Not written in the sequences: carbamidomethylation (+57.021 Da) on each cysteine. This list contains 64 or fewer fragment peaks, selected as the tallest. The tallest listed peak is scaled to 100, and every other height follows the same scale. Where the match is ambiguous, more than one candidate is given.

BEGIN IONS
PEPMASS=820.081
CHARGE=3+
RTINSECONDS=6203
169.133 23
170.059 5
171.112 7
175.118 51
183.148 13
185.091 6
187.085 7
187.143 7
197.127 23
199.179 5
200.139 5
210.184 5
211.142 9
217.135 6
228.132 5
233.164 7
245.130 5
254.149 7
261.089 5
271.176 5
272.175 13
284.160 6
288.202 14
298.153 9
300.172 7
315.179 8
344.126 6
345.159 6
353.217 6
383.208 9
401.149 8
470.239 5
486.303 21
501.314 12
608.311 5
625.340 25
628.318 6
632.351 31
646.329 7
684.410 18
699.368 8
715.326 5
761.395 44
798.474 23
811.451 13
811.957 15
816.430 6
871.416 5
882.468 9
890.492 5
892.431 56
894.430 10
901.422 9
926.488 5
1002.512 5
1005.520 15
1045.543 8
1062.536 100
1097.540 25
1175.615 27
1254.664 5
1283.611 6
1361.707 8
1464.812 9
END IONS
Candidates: {"WKGPMDVSPVWLGLMEMNVIR": 0.99}
Share of listed intensity explained: 66% | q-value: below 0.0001 | Protein match: Iron-sulfur cluster carrier protein (NITMOv2_0339, A0A0K2G844)
Labelled peaks: 169.133 = internal PV-28, 171.112 = internal LG, 175.118 = y1, 185.091 = internal SP, 197.127 = internal PV, 217.135 = internal LM-28, 245.130 = internal LM, 261.089 = internal ME, 271.176 = y2-17, 272.175 = internal WL-28, 284.160 = internal VSP, 288.202 = y2, 298.153 = b2-17, 300.172 = internal WL, 315.179 = b2, 344.126 = internal PMD, 345.159 = internal MNV, 383.208 = internal PVW, 401.149 = internal GPMD, 470.239 = internal SPVW, 501.314 = y4, 632.351 = y5, 715.326 = b6, 761.395 = y6, 892.431 = y7, 901.422 = b8, 1005.520 = y8, 1062.536 = y9, 1097.540 = b10, 1175.615 = y10, 1283.611 = b11, 1361.707 = y11

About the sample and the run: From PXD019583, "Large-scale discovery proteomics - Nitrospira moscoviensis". The sample under study is from Nitrospira moscoviensis. Experimental condition: run type: fraction series; strain: M-1; genome: NZ_CP011801.1; material: cells; medium: NOB mineral salts medium with nitrite; setting: membrane bioreactor, steady state; extract: soluble protein fraction, high pH reversed-phase fractionated; fraction: high pH fraction 8. Cleaved with trypsin. Source instrument: Q Exactive.